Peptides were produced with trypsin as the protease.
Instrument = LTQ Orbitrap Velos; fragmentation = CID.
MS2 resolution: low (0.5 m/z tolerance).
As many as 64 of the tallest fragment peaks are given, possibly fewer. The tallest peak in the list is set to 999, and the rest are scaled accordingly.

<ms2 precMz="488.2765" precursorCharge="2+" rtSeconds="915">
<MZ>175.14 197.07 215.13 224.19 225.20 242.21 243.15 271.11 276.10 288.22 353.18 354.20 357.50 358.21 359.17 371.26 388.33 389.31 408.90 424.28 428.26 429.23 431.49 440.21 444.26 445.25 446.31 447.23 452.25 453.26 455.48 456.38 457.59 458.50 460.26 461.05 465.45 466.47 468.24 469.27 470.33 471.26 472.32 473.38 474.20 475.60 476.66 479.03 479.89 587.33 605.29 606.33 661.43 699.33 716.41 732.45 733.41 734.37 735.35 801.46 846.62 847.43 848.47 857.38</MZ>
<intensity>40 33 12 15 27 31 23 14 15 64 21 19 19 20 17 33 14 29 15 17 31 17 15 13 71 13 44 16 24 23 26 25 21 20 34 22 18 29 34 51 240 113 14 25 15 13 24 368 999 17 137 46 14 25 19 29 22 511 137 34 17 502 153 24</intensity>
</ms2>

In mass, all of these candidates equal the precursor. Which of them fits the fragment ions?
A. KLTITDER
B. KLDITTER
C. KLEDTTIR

C: KLEDTTIR. The b and y ion matches total 7 for A, 8 for B and 12 for C.

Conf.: confident, 99%
Ions assigned: 734.37: y6; 847.43: y7; 479.03: precursor-H2O++; 848.47: y7 isotope; 605.29: y5; 735.35: y6 isotope; 288.22: y2; 469.27: b4-NH3; 606.33: y5 isotope; 175.14: y1; 468.24: b4-H2O; 801.46: b7; 242.21: b2; 389.31: y3; 225.20: b2-NH3; 473.38: y4-NH3; 353.18: b3-H2O